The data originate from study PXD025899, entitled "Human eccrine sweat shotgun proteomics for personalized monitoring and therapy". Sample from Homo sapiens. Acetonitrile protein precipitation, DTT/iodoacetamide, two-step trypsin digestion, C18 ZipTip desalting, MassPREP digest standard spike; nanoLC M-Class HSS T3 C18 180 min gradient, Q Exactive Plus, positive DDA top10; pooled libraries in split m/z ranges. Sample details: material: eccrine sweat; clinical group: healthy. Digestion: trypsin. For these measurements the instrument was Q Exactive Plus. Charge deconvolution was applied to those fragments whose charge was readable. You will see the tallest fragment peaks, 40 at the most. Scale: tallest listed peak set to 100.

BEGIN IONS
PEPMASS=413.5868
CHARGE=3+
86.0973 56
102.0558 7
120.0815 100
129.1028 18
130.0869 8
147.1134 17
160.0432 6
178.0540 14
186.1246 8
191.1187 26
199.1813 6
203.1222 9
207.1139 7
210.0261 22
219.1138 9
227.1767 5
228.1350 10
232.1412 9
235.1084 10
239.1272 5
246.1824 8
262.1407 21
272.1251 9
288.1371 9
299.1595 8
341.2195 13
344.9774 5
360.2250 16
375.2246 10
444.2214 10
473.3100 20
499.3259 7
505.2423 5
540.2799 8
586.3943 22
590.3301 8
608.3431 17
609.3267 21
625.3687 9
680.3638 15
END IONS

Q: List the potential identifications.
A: {"PKANELLINVK": 0.99}

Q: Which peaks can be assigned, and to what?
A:
86.0973,immonium L/I
102.0558,immonium E
129.1028,y1-18
130.0869,y1-17
147.1134,y1
246.1824,y2
341.2195,internal LIN
360.2250,y3
473.3100,y4
540.2799,b5
586.3943,y5